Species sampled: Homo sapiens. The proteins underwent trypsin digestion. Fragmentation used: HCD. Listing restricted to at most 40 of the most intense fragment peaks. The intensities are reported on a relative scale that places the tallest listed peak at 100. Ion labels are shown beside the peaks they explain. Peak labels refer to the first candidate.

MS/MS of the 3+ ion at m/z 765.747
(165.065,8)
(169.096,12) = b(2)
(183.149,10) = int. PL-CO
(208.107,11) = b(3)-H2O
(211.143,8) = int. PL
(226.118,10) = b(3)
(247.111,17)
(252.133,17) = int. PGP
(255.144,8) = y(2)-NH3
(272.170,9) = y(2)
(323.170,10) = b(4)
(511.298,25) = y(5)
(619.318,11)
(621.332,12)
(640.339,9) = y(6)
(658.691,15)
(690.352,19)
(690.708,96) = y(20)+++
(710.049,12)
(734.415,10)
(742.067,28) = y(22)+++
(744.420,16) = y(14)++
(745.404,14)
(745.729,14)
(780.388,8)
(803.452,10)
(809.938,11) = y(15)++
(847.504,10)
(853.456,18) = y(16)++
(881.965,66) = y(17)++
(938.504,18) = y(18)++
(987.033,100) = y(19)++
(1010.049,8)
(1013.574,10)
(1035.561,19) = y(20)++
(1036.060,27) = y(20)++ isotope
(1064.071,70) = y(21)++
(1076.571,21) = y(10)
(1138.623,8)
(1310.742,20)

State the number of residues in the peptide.
Peptide length = 23 residues.

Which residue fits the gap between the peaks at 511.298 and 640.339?
Measured gap 129.041 versus residue mass 129.043: a match to glutamate (E).

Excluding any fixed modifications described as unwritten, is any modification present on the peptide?
No, there is none to report.

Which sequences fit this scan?
1) APGPPLGSMAALRPPLEEPAAPR (0.99)